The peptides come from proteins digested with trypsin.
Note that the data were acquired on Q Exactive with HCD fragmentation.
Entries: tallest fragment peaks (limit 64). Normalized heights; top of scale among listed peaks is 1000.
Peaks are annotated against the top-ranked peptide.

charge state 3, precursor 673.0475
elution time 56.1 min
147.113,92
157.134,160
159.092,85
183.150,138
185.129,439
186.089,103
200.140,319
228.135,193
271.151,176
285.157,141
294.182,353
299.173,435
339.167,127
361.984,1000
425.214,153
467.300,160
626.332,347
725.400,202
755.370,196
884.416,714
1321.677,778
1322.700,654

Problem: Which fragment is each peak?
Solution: 147.113 is y1, 157.134 is a2, 185.129 is b2, 186.089 is internal AN, 200.140 is internal NL-CO, 228.135 is internal NL, 285.157 is internal NLG, 294.182 is y2, 299.173 is b3, 626.332 is y5, 725.400 is y13^2, 755.370 is y6, 884.416 is y7, 1321.677 is y12

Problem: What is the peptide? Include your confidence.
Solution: LANLGVKPIGAVEEANFFK
Posterior probability: 99%
Other contenders: none

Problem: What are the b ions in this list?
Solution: b2 and b3.

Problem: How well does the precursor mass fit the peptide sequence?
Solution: The deviation from the calculated m/z of 673.0421 is +8.1 ppm.

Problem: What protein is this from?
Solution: Nascent polypeptide-associated complex subunit beta (nacB, Q54TR8), residues 47 to 65.